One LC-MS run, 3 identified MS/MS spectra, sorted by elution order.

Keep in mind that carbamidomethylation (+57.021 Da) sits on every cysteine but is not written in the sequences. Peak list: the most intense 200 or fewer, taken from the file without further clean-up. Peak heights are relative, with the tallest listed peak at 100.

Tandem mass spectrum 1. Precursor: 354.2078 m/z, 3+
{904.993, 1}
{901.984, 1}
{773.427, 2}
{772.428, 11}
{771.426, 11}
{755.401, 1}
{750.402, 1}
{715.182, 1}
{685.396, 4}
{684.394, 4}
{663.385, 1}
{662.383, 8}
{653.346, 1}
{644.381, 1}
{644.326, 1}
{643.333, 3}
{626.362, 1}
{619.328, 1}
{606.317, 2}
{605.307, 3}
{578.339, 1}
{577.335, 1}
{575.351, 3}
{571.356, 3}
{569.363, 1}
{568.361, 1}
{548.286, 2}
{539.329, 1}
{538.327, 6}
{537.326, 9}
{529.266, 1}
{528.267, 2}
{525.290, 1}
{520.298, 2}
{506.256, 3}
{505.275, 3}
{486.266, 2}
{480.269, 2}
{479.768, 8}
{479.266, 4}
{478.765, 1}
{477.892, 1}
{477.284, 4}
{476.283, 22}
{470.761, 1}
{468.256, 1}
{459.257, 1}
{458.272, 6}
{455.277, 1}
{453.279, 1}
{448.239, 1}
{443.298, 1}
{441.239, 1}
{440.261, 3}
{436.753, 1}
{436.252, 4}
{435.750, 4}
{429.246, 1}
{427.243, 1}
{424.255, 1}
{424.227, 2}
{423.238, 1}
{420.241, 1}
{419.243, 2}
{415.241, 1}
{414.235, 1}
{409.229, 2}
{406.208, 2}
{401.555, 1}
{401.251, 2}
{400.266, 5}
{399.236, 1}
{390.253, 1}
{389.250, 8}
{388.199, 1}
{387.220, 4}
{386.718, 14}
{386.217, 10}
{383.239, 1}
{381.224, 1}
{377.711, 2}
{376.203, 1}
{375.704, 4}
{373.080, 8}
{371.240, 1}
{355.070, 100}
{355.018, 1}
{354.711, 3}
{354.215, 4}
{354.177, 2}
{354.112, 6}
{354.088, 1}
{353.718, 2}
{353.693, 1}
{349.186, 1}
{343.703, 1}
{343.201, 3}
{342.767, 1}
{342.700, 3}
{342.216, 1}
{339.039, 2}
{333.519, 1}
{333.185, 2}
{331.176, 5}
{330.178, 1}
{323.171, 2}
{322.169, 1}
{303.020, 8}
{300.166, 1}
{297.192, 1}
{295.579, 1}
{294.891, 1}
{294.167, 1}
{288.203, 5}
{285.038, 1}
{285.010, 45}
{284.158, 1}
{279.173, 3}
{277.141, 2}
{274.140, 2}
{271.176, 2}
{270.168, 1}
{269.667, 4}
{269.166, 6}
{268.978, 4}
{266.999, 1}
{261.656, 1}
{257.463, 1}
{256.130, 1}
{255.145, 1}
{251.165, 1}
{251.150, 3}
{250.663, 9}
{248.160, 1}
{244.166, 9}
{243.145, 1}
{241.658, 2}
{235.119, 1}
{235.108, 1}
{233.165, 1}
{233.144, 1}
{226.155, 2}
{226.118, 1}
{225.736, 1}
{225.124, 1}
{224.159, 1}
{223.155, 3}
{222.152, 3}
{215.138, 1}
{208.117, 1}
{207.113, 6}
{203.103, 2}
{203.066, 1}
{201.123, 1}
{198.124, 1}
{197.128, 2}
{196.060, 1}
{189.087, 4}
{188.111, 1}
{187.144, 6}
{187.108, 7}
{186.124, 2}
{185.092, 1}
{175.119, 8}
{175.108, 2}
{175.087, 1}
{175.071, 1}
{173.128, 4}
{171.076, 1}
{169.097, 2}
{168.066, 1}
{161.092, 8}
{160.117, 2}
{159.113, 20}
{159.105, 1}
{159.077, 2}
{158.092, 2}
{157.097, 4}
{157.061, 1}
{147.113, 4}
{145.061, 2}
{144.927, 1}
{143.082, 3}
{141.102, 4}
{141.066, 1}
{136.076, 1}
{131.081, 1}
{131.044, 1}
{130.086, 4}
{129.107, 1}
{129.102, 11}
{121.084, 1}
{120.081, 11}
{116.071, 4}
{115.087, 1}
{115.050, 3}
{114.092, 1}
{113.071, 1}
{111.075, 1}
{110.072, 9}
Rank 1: VGK[GG]SVSTIR (secure, 98%)
Annotation: 175.12: y1+; 288.20: y2+; 389.25: y3+; 476.28: y4+; 575.35: y5+; 662.38: y6+; 157.10: b2+; 399.24: b3+; 486.27: b4+; 158.09: y1-NH3+; 271.18: y2-NH3+; 186.12: y3-H2O++; 458.27: y4-H2O+; 459.26: y4-NH3+; 279.17: y5-H2O++; 381.22: b3-H2O+; 468.26: b4-H2O+; 755.40: b7-H2O+; 129.10: a2+; 371.24: a3+; 390.25: y3+ M+1; 477.28: y4+ M+1; 663.39: y6+ M+1
Further peaks fit a co-eluting peptide: TSVSFHRPK, 3+, precursor 353.53. Ions: 147.11: y1+; 189.09: b2+; 244.17: y2+; 400.27: y3+; 537.33: y4+; 684.39: y5+; 771.43: y6+

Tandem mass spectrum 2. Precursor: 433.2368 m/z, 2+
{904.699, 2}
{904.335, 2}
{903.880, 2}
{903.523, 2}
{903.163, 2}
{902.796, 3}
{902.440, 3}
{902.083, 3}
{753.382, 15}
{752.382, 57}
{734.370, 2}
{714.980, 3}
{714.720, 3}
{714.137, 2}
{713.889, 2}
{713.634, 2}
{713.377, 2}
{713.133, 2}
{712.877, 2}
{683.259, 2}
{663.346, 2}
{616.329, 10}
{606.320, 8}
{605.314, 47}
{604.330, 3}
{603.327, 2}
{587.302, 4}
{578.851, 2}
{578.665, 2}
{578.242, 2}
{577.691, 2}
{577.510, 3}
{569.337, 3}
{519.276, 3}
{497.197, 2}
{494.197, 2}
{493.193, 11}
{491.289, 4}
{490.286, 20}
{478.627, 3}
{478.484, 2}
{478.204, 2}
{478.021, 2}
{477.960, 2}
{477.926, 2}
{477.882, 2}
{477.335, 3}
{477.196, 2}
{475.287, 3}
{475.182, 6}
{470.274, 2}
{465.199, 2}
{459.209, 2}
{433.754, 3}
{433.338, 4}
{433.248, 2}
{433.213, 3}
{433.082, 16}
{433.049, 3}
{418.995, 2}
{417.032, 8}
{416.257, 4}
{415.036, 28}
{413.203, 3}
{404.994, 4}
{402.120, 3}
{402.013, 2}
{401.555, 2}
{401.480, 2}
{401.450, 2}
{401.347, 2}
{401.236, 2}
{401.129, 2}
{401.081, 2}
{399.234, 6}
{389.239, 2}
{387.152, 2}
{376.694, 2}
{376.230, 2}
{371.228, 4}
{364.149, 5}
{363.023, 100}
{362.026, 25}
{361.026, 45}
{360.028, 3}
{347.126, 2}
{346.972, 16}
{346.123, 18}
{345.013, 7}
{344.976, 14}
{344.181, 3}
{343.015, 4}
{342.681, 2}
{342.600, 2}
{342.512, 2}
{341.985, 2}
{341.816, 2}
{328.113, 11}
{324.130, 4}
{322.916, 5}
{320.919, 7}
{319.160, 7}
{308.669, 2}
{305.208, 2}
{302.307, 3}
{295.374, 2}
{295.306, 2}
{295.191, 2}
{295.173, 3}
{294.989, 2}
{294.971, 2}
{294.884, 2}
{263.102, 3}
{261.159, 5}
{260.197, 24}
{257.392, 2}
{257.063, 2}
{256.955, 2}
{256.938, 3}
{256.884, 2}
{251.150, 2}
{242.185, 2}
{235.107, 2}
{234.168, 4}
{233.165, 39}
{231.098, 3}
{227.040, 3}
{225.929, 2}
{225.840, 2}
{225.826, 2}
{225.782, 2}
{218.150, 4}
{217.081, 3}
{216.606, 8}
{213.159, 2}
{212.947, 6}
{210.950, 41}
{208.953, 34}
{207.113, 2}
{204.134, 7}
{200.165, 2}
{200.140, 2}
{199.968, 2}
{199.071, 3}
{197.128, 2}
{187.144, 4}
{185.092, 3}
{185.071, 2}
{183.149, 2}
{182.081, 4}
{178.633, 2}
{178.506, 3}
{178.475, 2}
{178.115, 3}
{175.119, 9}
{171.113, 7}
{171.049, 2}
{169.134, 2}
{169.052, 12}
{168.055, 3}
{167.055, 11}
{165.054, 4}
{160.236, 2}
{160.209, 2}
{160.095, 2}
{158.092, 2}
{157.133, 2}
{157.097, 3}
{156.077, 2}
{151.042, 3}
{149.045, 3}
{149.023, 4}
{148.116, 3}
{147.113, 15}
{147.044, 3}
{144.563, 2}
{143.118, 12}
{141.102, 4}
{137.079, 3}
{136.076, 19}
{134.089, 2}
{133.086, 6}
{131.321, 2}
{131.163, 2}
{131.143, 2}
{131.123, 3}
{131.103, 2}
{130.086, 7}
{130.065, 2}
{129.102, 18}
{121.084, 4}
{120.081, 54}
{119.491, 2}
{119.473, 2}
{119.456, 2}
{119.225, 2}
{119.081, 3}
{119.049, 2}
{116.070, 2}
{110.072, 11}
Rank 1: IFDTEIK (probable, 85%); alternatively other (outside chance, 15%)
Annotation: 147.11: y1+; 260.20: y2+; 389.24: y3+; 490.29: y4+; 605.31: y5+; 752.38: y6+; 376.69: y6++; 261.16: b2+; 129.10: y1-H2O+; 130.09: y1-NH3+; 242.19: y2-H2O+; 371.23: y3-H2O+; 587.30: y5-H2O+; 734.37: y6-H2O+; 233.17: a2+; 328.11: int(DTE-H2O); 344.18: int(TEI); 346.12: int(DTE); 364.15: int(FDT); 459.21: int(DTEI); 493.19: int(FDTE); 120.08: imm F; 121.08: imm F M+1; 148.12: y1+ M+1; 234.17: a2+ M+1; 347.13: int(DTE) M+1; 491.29: y4+ M+1; 494.20: int(FDTE) M+1; 606.32: y5+ M+1; 753.38: y6+ M+1

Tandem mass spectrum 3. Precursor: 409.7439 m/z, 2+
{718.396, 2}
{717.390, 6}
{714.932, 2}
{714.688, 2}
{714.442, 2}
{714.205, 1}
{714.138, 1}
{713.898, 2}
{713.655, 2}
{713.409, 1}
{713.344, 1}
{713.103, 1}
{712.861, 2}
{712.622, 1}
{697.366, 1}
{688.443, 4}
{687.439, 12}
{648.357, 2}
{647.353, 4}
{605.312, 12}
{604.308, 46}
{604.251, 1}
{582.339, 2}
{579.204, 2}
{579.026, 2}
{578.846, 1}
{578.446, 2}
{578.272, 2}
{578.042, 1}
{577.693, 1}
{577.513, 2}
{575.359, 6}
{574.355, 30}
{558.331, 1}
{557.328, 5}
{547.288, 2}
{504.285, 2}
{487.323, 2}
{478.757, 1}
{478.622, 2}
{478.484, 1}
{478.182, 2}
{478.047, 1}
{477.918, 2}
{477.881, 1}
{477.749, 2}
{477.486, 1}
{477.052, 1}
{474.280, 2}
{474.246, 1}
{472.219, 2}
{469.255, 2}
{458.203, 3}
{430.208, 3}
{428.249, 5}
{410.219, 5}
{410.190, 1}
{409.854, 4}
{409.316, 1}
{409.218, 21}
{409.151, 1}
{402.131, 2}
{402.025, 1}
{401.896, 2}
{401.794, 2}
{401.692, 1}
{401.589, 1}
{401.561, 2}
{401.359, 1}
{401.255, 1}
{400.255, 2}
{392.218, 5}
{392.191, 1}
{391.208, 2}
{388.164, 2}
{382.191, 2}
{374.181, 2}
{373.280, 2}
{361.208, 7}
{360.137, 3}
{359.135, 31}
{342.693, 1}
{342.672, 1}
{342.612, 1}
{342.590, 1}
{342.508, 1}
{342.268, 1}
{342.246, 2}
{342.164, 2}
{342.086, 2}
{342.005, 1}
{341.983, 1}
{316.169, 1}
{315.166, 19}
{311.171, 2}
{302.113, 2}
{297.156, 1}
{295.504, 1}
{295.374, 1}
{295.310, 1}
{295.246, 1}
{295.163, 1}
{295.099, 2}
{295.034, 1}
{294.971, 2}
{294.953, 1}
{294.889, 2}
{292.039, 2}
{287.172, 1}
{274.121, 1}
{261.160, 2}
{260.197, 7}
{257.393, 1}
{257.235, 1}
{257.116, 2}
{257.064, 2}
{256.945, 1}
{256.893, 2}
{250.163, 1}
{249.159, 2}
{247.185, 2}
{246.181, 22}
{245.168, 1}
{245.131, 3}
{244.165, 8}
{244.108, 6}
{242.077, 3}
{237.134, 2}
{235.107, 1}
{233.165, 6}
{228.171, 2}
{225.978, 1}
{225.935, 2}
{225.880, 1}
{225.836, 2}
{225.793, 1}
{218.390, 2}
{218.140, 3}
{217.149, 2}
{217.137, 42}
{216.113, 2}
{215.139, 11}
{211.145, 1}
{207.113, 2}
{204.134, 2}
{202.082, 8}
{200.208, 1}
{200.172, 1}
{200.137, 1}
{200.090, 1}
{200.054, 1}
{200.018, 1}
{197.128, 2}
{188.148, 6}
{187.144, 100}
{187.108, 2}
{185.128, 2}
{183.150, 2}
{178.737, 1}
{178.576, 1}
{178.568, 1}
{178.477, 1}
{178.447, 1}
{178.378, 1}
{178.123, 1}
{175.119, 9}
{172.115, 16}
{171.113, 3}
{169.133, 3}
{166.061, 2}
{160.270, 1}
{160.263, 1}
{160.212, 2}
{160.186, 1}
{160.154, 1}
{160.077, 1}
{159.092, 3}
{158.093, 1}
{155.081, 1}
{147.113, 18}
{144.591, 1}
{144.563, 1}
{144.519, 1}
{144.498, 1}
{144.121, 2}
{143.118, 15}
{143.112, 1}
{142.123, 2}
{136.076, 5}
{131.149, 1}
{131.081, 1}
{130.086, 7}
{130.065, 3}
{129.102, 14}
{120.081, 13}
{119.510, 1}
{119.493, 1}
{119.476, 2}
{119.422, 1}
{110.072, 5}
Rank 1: MISNLLK (probable, 90%)
Annotation: 147.11: y1+; 260.20: y2+; 373.28: y3+; 487.32: y4+; 244.17: y4++; 574.36: y5+; 687.44: y6+; 245.13: b2+; 129.10: y1-H2O+; 130.09: y1-NH3+; 557.33: y5-NH3+; 217.14: a2+; 297.16: int(ISN-H2O); 315.17: int(ISN); 428.25: int(ISNL); 218.14: a2+ M+1; 316.17: int(ISN) M+1; 558.33: y5-NH3+ M+1; 575.36: y5+ M+1; 688.44: y6+ M+1
Further peaks fit a co-eluting peptide: TLGWDVK, 2+, precursor 409.72. Ions: 215.14: b2+; 246.18: y2+; 361.21: y3+; 547.29: y4+; 604.31: y5+; 717.39: y6+

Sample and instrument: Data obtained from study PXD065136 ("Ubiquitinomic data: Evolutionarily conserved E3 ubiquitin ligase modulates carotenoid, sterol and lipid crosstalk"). Organism of origin: Phaffia rhodozyma. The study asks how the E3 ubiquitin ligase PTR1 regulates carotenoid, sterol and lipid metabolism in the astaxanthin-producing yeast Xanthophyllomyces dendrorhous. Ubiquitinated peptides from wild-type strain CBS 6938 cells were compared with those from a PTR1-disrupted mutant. Recorded for this sample: strain: CBS 6938; genotype: wild type; material: cells; time: 12 h culture; extract: K-ε-GG ubiquitin remnant peptide enrichment. Cleaved with trypsin. Measured on Q Exactive HF-X (HCD).